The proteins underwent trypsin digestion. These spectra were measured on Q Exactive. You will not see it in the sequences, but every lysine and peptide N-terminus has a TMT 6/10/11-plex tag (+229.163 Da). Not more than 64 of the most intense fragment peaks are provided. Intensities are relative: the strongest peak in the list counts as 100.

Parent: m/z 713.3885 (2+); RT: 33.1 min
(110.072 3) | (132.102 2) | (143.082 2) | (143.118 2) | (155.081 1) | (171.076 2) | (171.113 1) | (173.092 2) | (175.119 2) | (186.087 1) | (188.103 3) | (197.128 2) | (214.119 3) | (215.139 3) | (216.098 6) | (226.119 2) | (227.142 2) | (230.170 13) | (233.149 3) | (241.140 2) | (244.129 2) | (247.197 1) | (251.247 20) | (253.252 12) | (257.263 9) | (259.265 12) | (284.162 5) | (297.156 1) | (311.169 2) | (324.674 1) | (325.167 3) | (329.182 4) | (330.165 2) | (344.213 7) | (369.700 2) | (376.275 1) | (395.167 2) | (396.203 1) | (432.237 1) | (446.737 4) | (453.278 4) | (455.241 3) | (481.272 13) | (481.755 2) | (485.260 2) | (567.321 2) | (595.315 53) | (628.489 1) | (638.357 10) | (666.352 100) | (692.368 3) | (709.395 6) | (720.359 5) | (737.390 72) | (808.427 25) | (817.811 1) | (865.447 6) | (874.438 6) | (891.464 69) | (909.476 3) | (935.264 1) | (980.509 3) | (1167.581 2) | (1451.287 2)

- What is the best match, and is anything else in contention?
  1. NHNAAATAVNTL | almost certain, 99%

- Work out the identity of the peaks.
  110.072: imm(H)
132.102: y_1
143.082: int. AA
143.118: int. AV-CO
155.081: int. AT-H2O
171.113: int. AV
173.092: int. AT
186.087: int. NA
188.103: int. NT-CO
214.119: int. VN
215.139: y_2-H2O
216.098: int. NT
226.119: int. AAT-H2O
230.170: whole tag
233.149: y_2
244.129: int. AAT
329.182: y_3-H2O
330.165: y_3-NH3
344.213: b_1
396.203: b_6-NH3++
453.278: a_2
455.241: b_7++
481.272: b_2
481.755: b_8-H2O++
567.321: a_3
595.315: b_3
638.357: a_4
666.352: b_4
709.395: a_5
720.359: b_5-NH3
737.390: b_5
808.427: b_6
891.464: b_7-H2O
909.476: b_7
980.509: b_8

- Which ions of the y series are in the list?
  y1 and y2.

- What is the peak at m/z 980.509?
  Peak at m/z 980.509, assigned b_8: the first 8 residues (NHNAAATA), charge 1+.

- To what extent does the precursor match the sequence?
  Calc. m/z 713.3860, error +3.5 ppm.